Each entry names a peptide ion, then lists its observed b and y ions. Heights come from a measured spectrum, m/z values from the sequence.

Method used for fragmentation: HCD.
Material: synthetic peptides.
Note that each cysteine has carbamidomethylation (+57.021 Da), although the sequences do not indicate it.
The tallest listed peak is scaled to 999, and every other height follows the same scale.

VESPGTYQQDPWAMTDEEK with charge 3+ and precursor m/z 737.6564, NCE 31
147.113/554 <y1>,
229.118/999 <b2>,
276.155/331 <y2>,
311.140/37 <y5(2+)>,
316.150/720 <b3>,
405.198/51 <y3>,
520.225/371 <y4>,
553.745/374 <y9(2+)>,
571.272/106 <b6>,
621.273/318 <y5>,
734.336/138 <b7>,
752.313/312 <y6>,
823.350/641 <y7>,
991.925/19 <y17(2+)>,
1009.430/80 <y8>,
1105.480/57 <b10>,
1106.482/681 <y9>,
1202.532/41 <b11>,
1221.509/103 <y10>,
1349.568/33 <y11>,
1459.649/5 <b13>

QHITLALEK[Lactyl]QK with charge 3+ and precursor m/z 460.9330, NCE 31
147.113/661 <y1>,
238.147/78 <y3(2+)>,
266.125/133 <b2>,
275.171/284 <y2>,
297.174/22 <b5(2+)>,
332.692/55 <b6(2+)>,
359.211/173 <y5(2+)>,
379.209/186 <b3>,
389.235/47 <b7(2+)>,
394.729/15 <y6(2+)>,
451.271/22 <y7(2+)>,
475.287/567 <y3>,
480.257/230 <b4>,
593.341/389 <b5>,
604.330/999 <y4>,
617.843/11 <b10(2+)>,
664.378/639 <b6>,
717.414/587 <y5>,
777.462/45 <b7>,
788.451/249 <y6>,
901.535/9 <y7>,
906.504/6 <b8>,
1002.583/8 <y8>,
1115.667/6 <y9>

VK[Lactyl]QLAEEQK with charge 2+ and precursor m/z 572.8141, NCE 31
147.113/223 <y1>,
267.132/1 <y4(2+)>,
275.171/273 <y2>,
300.192/999 <b2>,
302.650/2 <y5(2+)>,
359.193/5 <y6(2+)>,
371.211/9 <b6(2+)>,
404.214/185 <y3>,
428.250/306 <b3>,
523.280/377 <y8(2+)>,
533.257/220 <y4>,
541.334/93 <b4>,
604.294/625 <y5>,
612.372/44 <b5>,
717.378/638 <y6>,
741.414/19 <b6>,
845.436/901 <y7>,
870.457/14 <b7>,
1045.552/173 <y8>

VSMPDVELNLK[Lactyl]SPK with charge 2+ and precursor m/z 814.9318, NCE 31
147.113/999 <y1>,
187.108/315 <b2>,
244.166/460 <y2>,
318.148/59 <b3>,
331.198/586 <y3>,
531.314/225 <y4>,
629.296/458 <b6>,
644.398/40 <y5>,
656.361/290 <y11(2+)>,
758.339/95 <b7>,
758.441/355 <y6>,
871.525/390 <y7>,
1000.567/373 <y8>,
1099.636/143 <y9>,
1214.663/108 <y10>,
1311.715/422 <y11>,
1529.788/51 <y13>

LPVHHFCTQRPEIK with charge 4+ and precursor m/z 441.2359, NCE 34
147.113/805 <y1>,
211.144/126 <b2>,
260.197/566 <y2>,
436.253/69 <y7(2+)>,
439.224/165 <y10(3+)>,
484.910/494 <y11(3+)>,
486.292/103 <y4>,
516.269/135 <y8(2+)>,
517.933/98 <y12(3+)>,
550.284/127 <y13(3+)>,
589.803/216 <y9(2+)>,
658.332/999 <y10(2+)>,
726.862/353 <y11(2+)>,
751.870/78 <b12(2+)>,
770.452/126 <y6>,
776.396/84 <y12(2+)>,
871.500/259 <y7>,
891.429/88 <b7>,
1031.530/443 <y8>,
1178.599/454 <y9>,
1315.658/76 <y10>

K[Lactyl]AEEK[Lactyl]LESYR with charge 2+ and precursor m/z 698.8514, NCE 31
175.119/430 <y1>,
272.160/709 <b2>,
338.182/192 <y2>,
401.203/547 <b3>,
425.214/500 <y3>,
434.232/65 <y6(2+)>,
498.753/33 <y7(2+)>,
530.246/120 <b4>,
554.257/314 <y4>,
563.275/15 <y8(2+)>,
667.341/985 <y5>,
730.362/77 <b5>,
843.446/17 <b6>,
867.457/385 <y6>,
996.500/335 <y7>,
1125.542/999 <y8>,
1196.579/360 <y9>

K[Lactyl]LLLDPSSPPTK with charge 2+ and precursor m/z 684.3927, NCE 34
147.113/68 <y1>,
248.160/19 <y2>,
314.207/488 <b2>,
345.213/93 <y3>,
427.292/537 <b3>,
442.266/904 <y4>,
529.298/105 <y5>,
540.376/23 <b4>,
616.330/39 <y6>,
655.403/46 <b5>,
713.383/999 <y7>,
828.410/225 <y8>,
941.494/273 <y9>,
1054.578/407 <y10>,
1167.662/82 <y11>

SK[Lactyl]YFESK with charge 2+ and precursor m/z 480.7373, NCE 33
147.113/272 <y1>,
234.145/772 <y2>,
288.155/475 <b2>,
363.187/289 <y3>,
437.221/52 <y6(2+)>,
451.219/149 <b3>,
510.256/397 <y4>,
598.287/12 <b4>,
673.319/999 <y5>,
873.435/67 <y6>

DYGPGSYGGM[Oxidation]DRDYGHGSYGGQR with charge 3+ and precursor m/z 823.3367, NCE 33
175.119/756 <y1>,
279.098/276 <b2>,
336.119/146 <b3>,
417.220/146 <y4>,
431.202/214 <y8(2+)>,
541.244/212 <y10(2+)>,
580.284/193 <y5>,
667.316/148 <y6>,
676.808/471 <y12(2+)>,
724.337/612 <y7>,
734.322/152 <y13(2+)>,
836.350/123 <y15(2+)>,
861.396/158 <y8>,
864.861/999 <y16(2+)>,
918.418/119 <y9>,
946.392/707 <y17(2+)>,
989.908/360 <y18(2+)>,
1018.419/509 <y19(2+)>,
1066.946/545 <y20(2+)>,
1081.481/310 <y10>,
1095.456/709 <y21(2+)>

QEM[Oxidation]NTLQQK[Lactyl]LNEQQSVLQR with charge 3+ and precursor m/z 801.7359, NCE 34
175.119/849 <y1>,
258.108/145 <b2>,
303.178/327 <y2>,
416.262/529 <y3>,
515.330/201 <y4>,
595.280/95 <b9(2+)>,
602.362/536 <y5>,
620.234/115 <b5>,
730.421/487 <y6>,
733.319/83 <b6>,
858.479/417 <y7>,
861.377/159 <b7>,
987.522/452 <y8>,
989.436/199 <b8>,
1101.565/999 <y9>,
1214.649/521 <y10>,
1414.765/126 <y11>

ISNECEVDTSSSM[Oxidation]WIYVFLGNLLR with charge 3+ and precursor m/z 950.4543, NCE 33
175.119/541 <y1>,
201.123/51 <b2>,
288.203/241 <y2>,
401.287/122 <y3>,
515.330/134 <y4>,
572.352/999 <y5>,
1325.120/72 <y22(2+)>